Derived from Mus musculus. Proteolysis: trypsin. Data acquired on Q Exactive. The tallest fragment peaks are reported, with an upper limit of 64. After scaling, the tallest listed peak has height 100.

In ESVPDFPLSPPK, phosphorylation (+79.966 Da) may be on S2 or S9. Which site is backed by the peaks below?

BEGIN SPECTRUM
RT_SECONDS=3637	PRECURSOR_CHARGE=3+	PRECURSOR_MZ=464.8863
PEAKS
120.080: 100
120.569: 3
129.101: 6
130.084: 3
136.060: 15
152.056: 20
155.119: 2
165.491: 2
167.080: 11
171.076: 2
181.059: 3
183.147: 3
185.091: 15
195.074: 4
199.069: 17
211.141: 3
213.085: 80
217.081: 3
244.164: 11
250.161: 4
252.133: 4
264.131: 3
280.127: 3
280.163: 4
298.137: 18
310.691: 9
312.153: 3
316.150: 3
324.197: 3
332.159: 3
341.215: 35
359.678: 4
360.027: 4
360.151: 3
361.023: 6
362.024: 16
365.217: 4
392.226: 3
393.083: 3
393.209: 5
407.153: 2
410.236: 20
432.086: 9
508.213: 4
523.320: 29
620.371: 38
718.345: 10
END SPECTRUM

The modification must be on S9, not on S2, to fit y6²⁺ at 359.678, y4 at 508.213 and y6 at 718.345. ESVPDFPLS[Phospho]PPK, with S9 as the site.

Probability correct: 99%
Assigned peaks: imm. F = 120.080 | y1-H2O = 129.101 | y1-NH3 = 130.084 | internal-PL-CO = 183.147 | internal-PD-CO = 185.091 | b2-H2O = 199.069 | internal-PL = 211.141 | internal-PD = 213.085 | b2 = 217.081 | y2 = 244.164 | b3-H2O = 298.137 | y6-H3PO4²⁺ = 310.691 | internal-VPD = 312.153 | b3 = 316.150 | y3 = 341.215 | y6²⁺ = 359.678 | internal-PDF = 360.151 | y4-H3PO4 = 410.236 | y4 = 508.213 | y5-H3PO4 = 523.320 | y6-H3PO4 = 620.371 | y6 = 718.345